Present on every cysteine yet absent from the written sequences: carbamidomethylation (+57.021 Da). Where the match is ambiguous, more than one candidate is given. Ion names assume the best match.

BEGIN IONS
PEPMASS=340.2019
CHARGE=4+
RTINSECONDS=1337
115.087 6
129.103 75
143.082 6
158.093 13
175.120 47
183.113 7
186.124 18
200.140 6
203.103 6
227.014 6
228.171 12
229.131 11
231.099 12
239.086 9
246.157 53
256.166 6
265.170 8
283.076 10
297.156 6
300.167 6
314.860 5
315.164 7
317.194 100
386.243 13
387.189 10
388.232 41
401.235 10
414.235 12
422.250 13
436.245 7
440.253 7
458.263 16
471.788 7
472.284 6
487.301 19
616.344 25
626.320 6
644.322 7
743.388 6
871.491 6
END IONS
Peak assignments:
internal-AA-CO 115.087
internal-AA 143.082
y1-NH3 158.093
y1 175.120
internal-GK 186.124
internal-TE-CO 203.103
b2 228.171
y2-NH3 229.131
internal-TE 231.099
y2 246.157
y3-NH3 300.167
y3 317.194
internal-TEVG 387.189
y4 388.232
y8++ 401.235
internal-EVGK 414.235
b8++ 436.245
b4-H2O 440.253
b4 458.263
y5 487.301
y6 616.344
b8 871.491
Call: VKTEVGKEVAAAR (secure)
Mods: none; Molecular formula: C58H104N18O19; Monoisotopic mass: 1356.7725 Da; Mass error: +4.4 ppm; Source protein: DCC-interacting protein 13-beta (APPL2, Q8NEU8); Taxon: Homo sapiens; Measured neutral mass: 1356.778 Da; Order taken from the database: V1-K2, T3-E4, G6-K7

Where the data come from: Sample from Homo sapiens. Proteolysis was carried out with trypsin. Method used for fragmentation: HCD.